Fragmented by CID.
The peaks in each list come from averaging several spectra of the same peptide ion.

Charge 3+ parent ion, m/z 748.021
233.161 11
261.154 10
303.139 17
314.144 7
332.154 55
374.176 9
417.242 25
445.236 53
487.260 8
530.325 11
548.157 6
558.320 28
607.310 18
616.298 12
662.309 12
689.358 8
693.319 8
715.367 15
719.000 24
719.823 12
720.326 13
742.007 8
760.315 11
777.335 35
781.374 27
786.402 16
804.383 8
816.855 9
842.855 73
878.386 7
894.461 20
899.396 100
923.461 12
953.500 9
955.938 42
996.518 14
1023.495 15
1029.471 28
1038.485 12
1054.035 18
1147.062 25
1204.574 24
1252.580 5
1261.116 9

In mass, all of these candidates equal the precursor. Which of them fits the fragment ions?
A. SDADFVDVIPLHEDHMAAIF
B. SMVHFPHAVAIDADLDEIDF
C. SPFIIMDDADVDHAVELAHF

Answer: C
Matched b and y fragment ions: 4 for A, 1 for B and 22 for C.

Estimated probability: 99%
Fragment annotation: y2+ (303.14), y3+ (374.18), y4+ (487.26), y5+ (616.30), y6+ (715.37), y7+ (786.40), y8+ (923.46), y9+ (1038.49), y11+ (1252.58), y12++ (662.31), y13++ (719.82), y14++ (777.34), y15++ (842.86), y16++ (899.40), y17++ (955.94), y18++ (1029.47), y19+++ (719.00), b3+ (332.15), b4+ (445.24), b5+ (558.32), b6+ (689.36), b7+ (804.38), b16++ (878.39), b3-H2O+ (314.14), a4+ (417.24), a5+ (530.33), prec-H2O+++ (742.01), int. FI-CO (233.16), int. FI (261.15), y13++ iso1 (720.33)